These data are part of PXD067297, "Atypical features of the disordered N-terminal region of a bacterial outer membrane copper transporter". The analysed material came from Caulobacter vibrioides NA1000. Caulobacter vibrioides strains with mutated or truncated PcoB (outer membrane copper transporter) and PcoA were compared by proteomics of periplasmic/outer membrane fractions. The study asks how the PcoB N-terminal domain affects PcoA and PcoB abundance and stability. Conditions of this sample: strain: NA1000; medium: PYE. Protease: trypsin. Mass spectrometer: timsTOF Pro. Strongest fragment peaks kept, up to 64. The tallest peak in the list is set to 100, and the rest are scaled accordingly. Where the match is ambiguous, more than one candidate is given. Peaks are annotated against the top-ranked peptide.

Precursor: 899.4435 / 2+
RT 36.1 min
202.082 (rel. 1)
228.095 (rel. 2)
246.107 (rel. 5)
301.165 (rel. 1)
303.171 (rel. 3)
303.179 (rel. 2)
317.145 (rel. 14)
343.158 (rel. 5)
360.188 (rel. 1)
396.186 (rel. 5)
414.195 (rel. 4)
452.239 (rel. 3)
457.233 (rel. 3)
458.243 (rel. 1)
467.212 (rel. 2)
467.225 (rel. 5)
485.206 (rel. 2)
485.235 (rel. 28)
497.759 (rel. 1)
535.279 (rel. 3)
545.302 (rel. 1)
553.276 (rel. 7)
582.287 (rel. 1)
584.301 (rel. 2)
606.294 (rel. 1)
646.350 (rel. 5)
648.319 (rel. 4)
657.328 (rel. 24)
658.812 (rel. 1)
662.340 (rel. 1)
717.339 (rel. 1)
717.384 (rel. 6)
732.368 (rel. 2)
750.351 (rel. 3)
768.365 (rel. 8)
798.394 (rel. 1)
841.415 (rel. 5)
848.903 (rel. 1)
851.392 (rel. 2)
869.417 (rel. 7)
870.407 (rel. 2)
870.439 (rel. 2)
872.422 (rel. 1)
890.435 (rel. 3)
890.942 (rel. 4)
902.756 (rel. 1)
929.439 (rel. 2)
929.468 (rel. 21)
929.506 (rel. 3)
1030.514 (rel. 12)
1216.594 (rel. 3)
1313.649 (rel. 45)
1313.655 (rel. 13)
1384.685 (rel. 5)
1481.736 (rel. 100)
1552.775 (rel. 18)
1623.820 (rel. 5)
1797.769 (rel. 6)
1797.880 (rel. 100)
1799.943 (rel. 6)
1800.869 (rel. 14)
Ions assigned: y3 303.18, y5 545.30, y6 646.35, y7 717.38, y9 929.47, y10 1030.51, y11 1216.59, y12 1313.65, y12^2 657.33, y13 1384.69, y14 1481.74, y15 1552.78, y16 1623.82, b3 246.11, b4 317.15, b5 414.20, b6 485.24, b7 582.29, b8 768.37, b9 869.42, y12-18^2 648.32, y14-18^2 732.37, b3-18 228.10, b5-18 396.19, b6-18 467.23, b8-18 750.35, a9 841.42, p-18^2 890.44, p 1797.88, internal PAPWT 553.28, p-18^2 13C 890.94
Best match: SSAAPAPWTPDATEIAGR
Assignment confidence: 0.99
Mods: none; Calculated monoisotopic mass: 1796.8693 Da; Taxon: Caulobacter vibrioides; Neutral mass: 1796.872 Da; Stretches of unproven order: P10-D11, E14-I15, A16-R18